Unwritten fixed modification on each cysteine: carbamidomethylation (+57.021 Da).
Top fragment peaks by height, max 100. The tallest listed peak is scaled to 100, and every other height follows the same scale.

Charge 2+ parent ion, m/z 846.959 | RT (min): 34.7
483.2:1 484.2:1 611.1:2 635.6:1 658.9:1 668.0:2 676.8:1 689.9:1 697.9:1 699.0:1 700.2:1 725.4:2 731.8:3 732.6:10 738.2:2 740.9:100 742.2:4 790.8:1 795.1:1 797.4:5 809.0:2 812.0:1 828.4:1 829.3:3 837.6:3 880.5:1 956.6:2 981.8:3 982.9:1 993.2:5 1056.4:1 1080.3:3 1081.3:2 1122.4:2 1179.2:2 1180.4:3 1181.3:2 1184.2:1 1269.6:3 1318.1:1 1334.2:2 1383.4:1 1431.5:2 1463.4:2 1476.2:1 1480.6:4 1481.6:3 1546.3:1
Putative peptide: VLPNFEENLQKYAK (very strong, 99%)
Modifications: none | Chemical formula: C78H121N19O23 | Intensity explained: 69% | Cleavages seen: 6 of 13 | Species: Trichococcus patagoniensis | Order taken from the database: P3-N4, N8-K14
Assigned peaks: y12-H2O^2 = 731.8, y12-NH3^2 or y6-H2O = 732.6, y12^2 = 740.9, y13^2 = 797.4, b7 = 829.3, y8 = 993.2, y9 = 1122.4, y10 = 1269.6, y12-NH3 = 1463.4, y12 = 1480.6, y12 M+1 = 1481.6

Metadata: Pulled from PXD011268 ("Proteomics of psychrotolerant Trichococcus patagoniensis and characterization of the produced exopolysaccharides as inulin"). The sample was prepared from Trichococcus patagoniensis. The study examines cold adaptation in the psychrotolerant bacterium Trichococcus patagoniensis, which grows best at 30 °C but can grow below 0 °C and produces exopolysaccharide in the cold. Proteomes of cells grown at 0 °C and 30 °C were compared in quadruplicate cultures. Each sample was split into 4 gel slices, and the exopolysaccharide was characterised. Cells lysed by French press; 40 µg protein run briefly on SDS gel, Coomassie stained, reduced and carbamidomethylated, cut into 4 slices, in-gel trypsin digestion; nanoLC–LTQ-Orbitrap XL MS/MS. Recorded for this sample: strain: DSM 18806T; material: cells; treatment: growth at 30 °C; extract: French press lysate, in-gel tryptic digest; fraction: gel slice b. Proteins were subjected to digestion with trypsin. Fragmentation was done with CID. Fragments were measured at unit resolution, so match them within 0.5 m/z.